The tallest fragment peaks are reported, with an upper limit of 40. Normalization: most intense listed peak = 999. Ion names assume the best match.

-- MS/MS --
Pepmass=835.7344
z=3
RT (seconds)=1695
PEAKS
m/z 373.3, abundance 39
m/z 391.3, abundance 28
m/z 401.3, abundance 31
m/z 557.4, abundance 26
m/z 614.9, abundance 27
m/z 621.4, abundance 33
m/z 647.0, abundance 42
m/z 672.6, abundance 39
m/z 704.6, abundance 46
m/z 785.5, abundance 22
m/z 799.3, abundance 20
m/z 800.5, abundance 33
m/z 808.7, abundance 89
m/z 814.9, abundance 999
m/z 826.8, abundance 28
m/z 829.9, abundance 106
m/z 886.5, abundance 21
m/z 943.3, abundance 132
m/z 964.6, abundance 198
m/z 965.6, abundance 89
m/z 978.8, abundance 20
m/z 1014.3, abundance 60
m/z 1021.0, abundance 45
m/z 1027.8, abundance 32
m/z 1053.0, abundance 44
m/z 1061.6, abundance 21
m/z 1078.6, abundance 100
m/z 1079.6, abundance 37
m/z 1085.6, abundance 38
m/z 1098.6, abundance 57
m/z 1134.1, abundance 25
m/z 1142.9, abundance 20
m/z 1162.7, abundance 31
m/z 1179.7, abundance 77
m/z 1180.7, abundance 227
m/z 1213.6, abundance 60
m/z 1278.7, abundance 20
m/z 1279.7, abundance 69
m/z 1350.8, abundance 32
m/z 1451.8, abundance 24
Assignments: y5 = 621.4 | y11++ = 647.0 | y12++ = 704.6 | y19++ = 1053.0 | b3 = 401.3 | b7 = 799.3 | b8 = 886.5 | b10 = 1098.6 | b11 = 1213.6 | b14++ = 785.5 | b17++ = 943.3 | a3 = 373.3 | prec-H2O+++ = 829.9
Suggested sequence: REDVVTVSPDDTVREADAVM[Oxidation]ER - 90%
Modified residues: oxidation on M20
Elemental formula: C101H169N31O41S
Theoretical neutral mass: 2504.1813 Da
Error: +0.0 ppm
Share of listed intensity explained: 21%
Cleavages seen: 7 of 21
Stretches of unproven order: R1-D3, V4-V7, P9-D10, T12-R14, E15-D17, A18-R22

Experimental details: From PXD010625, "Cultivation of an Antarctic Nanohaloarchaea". The sample: run type: fraction series; organism: Candidatus Nanohaloarchaeum antarcticus with Halorubrum lacusprofundi (enrichment co-culture); material: cells (whole cell protein extract); extract: SDS-PAGE gel slice, in-gel trypsin digest; fraction: gel slice 52-95 kDa. Digestion of the proteins employed trypsin. Recorded on Orbitrap Fusion Lumos. MS2 resolution: low (0.5 m/z tolerance).